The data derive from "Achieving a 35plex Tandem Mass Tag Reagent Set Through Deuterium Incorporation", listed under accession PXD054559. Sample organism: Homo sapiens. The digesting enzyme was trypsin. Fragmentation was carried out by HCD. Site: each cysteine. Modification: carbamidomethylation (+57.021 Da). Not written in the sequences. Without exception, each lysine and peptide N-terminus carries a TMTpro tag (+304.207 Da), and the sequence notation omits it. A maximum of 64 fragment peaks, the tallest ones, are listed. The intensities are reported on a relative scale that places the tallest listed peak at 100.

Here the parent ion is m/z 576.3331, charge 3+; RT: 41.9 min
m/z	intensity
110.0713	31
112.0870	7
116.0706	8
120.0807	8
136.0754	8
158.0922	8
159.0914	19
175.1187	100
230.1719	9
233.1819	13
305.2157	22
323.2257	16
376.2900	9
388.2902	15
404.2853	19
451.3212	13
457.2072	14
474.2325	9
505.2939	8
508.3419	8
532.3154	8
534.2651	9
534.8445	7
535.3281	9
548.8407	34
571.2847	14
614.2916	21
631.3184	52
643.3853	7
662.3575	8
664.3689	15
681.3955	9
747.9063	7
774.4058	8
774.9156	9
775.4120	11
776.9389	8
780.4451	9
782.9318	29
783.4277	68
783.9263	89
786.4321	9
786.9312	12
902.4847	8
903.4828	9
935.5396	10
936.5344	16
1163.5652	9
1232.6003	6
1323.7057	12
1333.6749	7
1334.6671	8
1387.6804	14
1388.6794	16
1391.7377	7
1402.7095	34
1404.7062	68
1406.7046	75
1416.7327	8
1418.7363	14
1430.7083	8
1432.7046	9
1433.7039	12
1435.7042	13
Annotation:
* 175.1187 = y1 +R
* 534.2651 = y4 +PFD
* 631.3184 = y5 +P
* 532.3154 = y6^2 +K
* 1323.7057 = y8 +ME
* 662.3575 = y8^2
* 404.2853 = b1 +V
* 535.3281 = b2 +M
* 664.3689 = b3 +E
* 548.8407 = b4^2 +K
* 776.9389 = b8^2
* 158.0922 = y1-17
* 614.2916 = y5-17
* 376.2900 = a1
* 457.2072 = internal-PPFD
* 112.0870 = imm(R-17)
* 120.0807 = imm(F)
* 305.2157 = tag ion
Possible identities: {"VMEKPPFDR": "99%"}
Modified residues: only the fixed ones | Chemical formula: C66[13C]14H129N15[15N]4O20S | Monoisotopic mass: 1725.9733 Da | Intensity explained: 31% | Bonds covered: 6 of 8 | Source protein: Rho GTPase-activating protein 18 (ARHGAP18, Q8N392) | Protein positions: 55-63 | Species: Homo sapiens | Stretches of unproven order: P6-D8